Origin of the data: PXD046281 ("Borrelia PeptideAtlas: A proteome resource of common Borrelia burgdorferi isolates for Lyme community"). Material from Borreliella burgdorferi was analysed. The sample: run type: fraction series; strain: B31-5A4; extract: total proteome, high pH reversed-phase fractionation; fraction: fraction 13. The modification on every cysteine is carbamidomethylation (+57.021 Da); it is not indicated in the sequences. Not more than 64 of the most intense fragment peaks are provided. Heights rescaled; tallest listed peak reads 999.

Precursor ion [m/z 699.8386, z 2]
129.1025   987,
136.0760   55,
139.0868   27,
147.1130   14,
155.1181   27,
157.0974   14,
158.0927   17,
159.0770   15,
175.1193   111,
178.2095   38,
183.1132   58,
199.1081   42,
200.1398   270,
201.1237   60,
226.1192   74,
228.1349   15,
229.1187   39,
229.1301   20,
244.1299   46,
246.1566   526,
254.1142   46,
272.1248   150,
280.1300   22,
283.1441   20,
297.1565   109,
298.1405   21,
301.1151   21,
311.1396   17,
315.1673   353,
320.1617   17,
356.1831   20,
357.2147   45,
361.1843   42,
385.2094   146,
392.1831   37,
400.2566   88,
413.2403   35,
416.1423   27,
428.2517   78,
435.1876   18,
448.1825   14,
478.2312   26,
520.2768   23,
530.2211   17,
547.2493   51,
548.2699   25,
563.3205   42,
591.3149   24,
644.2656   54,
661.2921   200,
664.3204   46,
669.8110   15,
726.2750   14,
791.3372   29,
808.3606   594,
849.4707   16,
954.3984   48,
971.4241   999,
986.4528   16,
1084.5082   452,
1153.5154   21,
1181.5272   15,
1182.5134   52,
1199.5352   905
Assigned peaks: no ion series assigned
Hits: unknown
Measured neutral mass: 1397.663 Da